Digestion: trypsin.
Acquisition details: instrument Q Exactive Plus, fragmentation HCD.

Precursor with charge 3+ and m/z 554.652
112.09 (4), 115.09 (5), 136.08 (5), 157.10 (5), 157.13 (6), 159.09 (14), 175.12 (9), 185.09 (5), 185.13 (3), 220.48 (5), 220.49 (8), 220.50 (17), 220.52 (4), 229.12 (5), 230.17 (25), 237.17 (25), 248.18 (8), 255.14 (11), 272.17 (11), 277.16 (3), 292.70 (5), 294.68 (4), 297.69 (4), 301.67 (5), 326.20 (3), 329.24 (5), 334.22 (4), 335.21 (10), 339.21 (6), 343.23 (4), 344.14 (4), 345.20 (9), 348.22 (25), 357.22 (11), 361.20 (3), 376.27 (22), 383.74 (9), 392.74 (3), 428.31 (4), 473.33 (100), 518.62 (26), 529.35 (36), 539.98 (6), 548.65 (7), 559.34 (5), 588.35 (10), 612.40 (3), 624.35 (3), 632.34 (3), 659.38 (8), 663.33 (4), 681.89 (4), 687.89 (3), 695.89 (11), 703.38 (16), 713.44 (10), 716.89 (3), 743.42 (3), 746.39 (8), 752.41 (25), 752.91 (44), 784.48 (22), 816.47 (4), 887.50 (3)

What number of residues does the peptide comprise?
Length: 10 residues.

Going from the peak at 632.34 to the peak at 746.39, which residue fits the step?
The residue mass of asparagine (N) is 114.04, which matches the gap of 114.05.

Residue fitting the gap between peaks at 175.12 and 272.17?
Observed difference: 97.05. Matching residue: proline (P). Residue mass: 97.05.

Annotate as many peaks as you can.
{"230.17": "whole tag", "159.09": "imm W", "272.17": "y2+", "695.89": "b8++", "255.14": "y2-NH3+", "357.22": "y4-NH3++", "713.44": "y4-NH3+", "345.20": "b1+", "175.12": "y1+", "659.38": "y9++", "746.39": "b5+", "548.65": "prec-H2O+++", "112.09": "imm R-NH3", "612.40": "y3-NH3+", "632.34": "b4+"}

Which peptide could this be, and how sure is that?
[TMT6plex]-DVTSNWTK[TMT6plex]PR
Reliability: very likely
Other contenders: none in contention

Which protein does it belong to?
DUF1634 domain-containing protein (E8L03_19750, A0ABX6NK10), residues 54 to 63 (other genes whose proteins hold it: 1).

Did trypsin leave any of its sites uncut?
Count: 0.

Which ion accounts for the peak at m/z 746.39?
The ion b5+ accounts for m/z 746.39: the first 5 residues (DVTSN), charge 1+.